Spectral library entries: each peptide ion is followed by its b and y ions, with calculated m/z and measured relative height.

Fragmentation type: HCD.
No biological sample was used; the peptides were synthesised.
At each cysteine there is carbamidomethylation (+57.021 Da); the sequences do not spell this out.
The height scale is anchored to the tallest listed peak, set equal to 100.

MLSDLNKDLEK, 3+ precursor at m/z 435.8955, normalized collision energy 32
(531.277 100)[y(9)++] (147.113 58)[y(1)+] (746.404 49)[y(6)+] (504.266 39)[y(4)+] (587.819 39)[y(10)++]
(430.248 32)[y(7)++] (389.239 30)[y(3)+] (487.761 28)[y(8)++] (632.361 28)[y(5)+] (859.488 23)[y(7)+]
(974.515 21)[y(8)+] (1061.547 21)[y(9)+] (245.132 18)[b(2)+] (276.155 16)[y(2)+] (373.706 11)[y(6)++]
(674.318 5)[b(6)+] (447.191 3)[b(4)+] (917.440 2)[b(8)+] (316.684 1)[y(5)++]

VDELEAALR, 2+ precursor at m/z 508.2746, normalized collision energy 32
(559.320 100)[y(5)+] (916.473 76)[y(8)+] (801.446 72)[y(7)+] (215.103 71)[b(2)+] (672.404 64)[y(6)+]
(430.277 56)[y(4)+] (344.145 39)[b(3)+] (359.240 18)[y(3)+] (175.119 16)[y(1)+] (288.203 9)[y(2)+]
(457.229 4)[b(4)+] (336.706 2)[y(6)++]

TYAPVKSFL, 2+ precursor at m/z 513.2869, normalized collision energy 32
(265.118 100)[b(2)+] (690.419 64)[y(6)+] (345.713 45)[y(6)++] (761.456 45)[y(7)+] (494.297 42)[y(4)+]
(336.155 15)[b(3)+] (132.102 12)[y(1)+] (593.366 12)[y(5)+] (279.170 3)[y(2)+] (381.231 3)[y(7)++]

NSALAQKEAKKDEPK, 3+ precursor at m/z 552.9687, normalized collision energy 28
(692.893 100)[y(12)++] (636.351 67)[y(11)++] (728.412 67)[y(13)++] (707.370 57)[b(13)++] (244.166 48)[y(2)+]
(273.119 31)[b(3)+] (771.928 31)[y(14)++] (202.082 25)[b(2)+] (408.235 16)[y(7)++] (600.833 13)[y(10)++]
(642.849 11)[b(12)++] (386.203 10)[b(4)+] (616.330 7)[y(5)+] (373.208 5)[y(3)+] (536.803 5)[y(9)++]
(755.897 5)[b(14)++] (842.437 5)[b(8)+] (147.113 3)[y(1)+] (488.235 3)[y(4)+] (744.425 3)[y(6)+]
(815.462 3)[y(7)+] (457.241 2)[b(5)+] (521.288 2)[b(10)++] (944.505 2)[y(8)+]

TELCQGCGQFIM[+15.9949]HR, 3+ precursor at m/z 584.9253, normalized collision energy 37
(231.098 100)[b(2)+] (175.119 38)[y(1)+] (312.178 35)[y(2)+] (459.213 34)[y(3)+] (719.366 30)[y(5)+]
(572.297 26)[y(4)+] (1121.498 18)[y(9)+] (904.446 16)[y(7)+] (344.182 11)[b(3)+] (561.253 8)[y(9)++]
(705.297 6)[y(11)++] (847.424 6)[y(6)+] (1064.476 6)[y(8)+] (452.727 4)[y(7)++] (532.742 4)[y(8)++]
(1249.557 4)[y(10)+] (286.652 3)[y(4)++] (360.187 3)[y(5)++] (625.282 3)[y(10)++] (761.839 2)[y(12)++]

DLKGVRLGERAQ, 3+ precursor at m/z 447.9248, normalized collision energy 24
(557.328 100)[y(10)++] (493.281 99)[y(9)++] (229.118 8)[b(2)+] (464.770 4)[y(8)++] (147.076 3)[y(1)+]
(335.206 3)[b(6)++] (613.870 3)[y(11)++] (415.236 1)[y(7)++] (560.279 1)[y(5)+]

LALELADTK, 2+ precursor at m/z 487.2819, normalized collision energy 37
(248.160 100)[y(2)+] (185.128 89)[b(2)+] (547.309 41)[y(5)+] (363.187 33)[y(3)+] (434.225 33)[y(4)+]
(676.351 24)[y(6)+] (789.435 22)[y(7)+] (147.113 16)[y(1)+] (860.472 14)[y(8)+] (427.255 8)[b(4)+]
(298.213 7)[b(3)+]

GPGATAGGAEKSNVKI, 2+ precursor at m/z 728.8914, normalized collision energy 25
(663.344 100)[b(15)++] (260.197 50)[y(2)+] (1002.558 50)[y(10)+] (1197.586 50)[b(14)+] (1073.595 33)[y(11)+]
(1174.643 33)[y(12)+] (283.140 25)[b(4)+] (587.825 25)[y(12)++] (384.188 17)[b(5)+] (455.225 17)[b(6)+]
(599.297 17)[b(14)++] (945.536 17)[y(9)+] (212.103 8)[b(3)+] (560.340 8)[y(5)+] (623.344 8)[y(13)++]
(651.854 8)[y(14)++] (688.435 8)[y(6)+] (700.381 8)[y(15)++]

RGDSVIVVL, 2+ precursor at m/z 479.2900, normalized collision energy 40
(628.341 100)[b(6)+] (515.257 51)[b(5)+] (727.410 50)[b(7)+] (132.102 13)[y(1)+] (231.170 13)[y(2)+]
(329.157 11)[b(3)+] (416.189 9)[b(4)+] (826.478 4)[b(8)+]

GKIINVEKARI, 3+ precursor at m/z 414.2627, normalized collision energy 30
(415.248 100)[y(7)++] (471.790 76)[y(8)++] (528.332 75)[y(9)++] (829.489 54)[y(7)+] (186.124 52)[b(2)+]
(616.378 49)[y(5)+] (487.335 44)[y(4)+] (359.240 24)[y(3)+] (715.446 24)[y(6)+] (299.208 14)[b(3)+]
(132.102 10)[y(1)+] (526.335 8)[b(5)+] (412.292 6)[b(4)+] (625.403 6)[b(6)+] (942.573 6)[y(8)+]
(288.203 5)[y(2)+] (244.171 3)[y(4)++] (308.692 3)[y(5)++]

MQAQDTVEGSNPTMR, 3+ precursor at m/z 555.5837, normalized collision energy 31
(504.260 100)[y(4)+] (891.399 62)[y(8)+] (762.356 50)[y(7)+] (260.106 45)[b(2)+] (675.277 33)[b(6)+]
(175.119 28)[y(1)+] (618.303 28)[y(5)+] (574.229 18)[b(5)+] (705.335 17)[y(6)+] (774.345 15)[b(7)+]
(331.143 14)[b(3)+] (459.202 14)[b(4)+] (546.261 12)[y(10)++] (990.467 7)[y(9)+] (252.634 6)[y(4)++]
(407.207 6)[y(3)+] (306.159 4)[y(2)+]